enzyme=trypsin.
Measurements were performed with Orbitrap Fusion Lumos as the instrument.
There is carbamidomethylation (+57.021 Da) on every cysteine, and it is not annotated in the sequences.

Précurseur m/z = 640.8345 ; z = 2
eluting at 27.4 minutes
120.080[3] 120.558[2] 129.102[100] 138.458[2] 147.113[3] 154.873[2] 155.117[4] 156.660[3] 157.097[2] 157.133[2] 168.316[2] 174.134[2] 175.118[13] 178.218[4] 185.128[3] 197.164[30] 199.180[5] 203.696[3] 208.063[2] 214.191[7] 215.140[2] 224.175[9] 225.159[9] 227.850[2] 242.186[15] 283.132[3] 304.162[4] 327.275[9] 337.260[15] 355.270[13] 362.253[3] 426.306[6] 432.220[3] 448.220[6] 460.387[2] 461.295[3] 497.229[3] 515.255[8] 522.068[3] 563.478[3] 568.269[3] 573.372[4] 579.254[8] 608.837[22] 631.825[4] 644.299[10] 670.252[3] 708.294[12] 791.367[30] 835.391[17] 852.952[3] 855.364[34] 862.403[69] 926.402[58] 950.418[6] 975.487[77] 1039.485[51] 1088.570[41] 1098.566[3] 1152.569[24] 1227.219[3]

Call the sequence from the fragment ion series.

The precursor at m/z 640.8345 with charge 2+ has a neutral mass of 1279.654 Da.

y ladder from the C-terminus, baseline water + proton = 19.018:
y1 175.118: +156.100 = R
y2 304.162: +129.044 = E
y3 432.220: +128.058 = Q
y4 579.254: +147.034 = M(+15.99)
y5 708.294: +129.040 = E
y6 855.364: +147.070 = F
y7 926.402: +71.038 = A
y8 1039.485: +113.083 = L/I
y9 1152.569: +113.084 = L/I
From the last y ion up to MH+: 128.09 = K

b fragments, read from the N-terminus, starting with one proton (1.007):
b2 242.186: +241.179 = tentatively K + L/I, order unknown
b3 355.270: +113.084 = L/I
b4 426.306: +71.036 = A
b5 573.372: +147.066 = F

So the match is KLIAFEM(+15.99)QER, and its mass works out to 1279.659 Da. Caveat: nothing in these steps tells L from I.

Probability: 99%
Matched peaks:
ion	m/z
Imm-F	120.080
y1	175.118
a2	214.191
b2-18	224.175
b2-17	225.159
b2	242.186
y2	304.162
a3	327.275
b3-18	337.260
b3	355.270
b4	426.306
y3	432.220
y4-64	515.255
y9-17^2	568.269
b5	573.372
y4	579.254
p-64^2	608.837
p-18^2	631.825
y5-64	644.299
y5	708.294
y6-64	791.367
y6	855.364
y7-64	862.403
y7	926.402
y8-64	975.487
y8	1039.485
y9-64	1088.570
y9	1152.569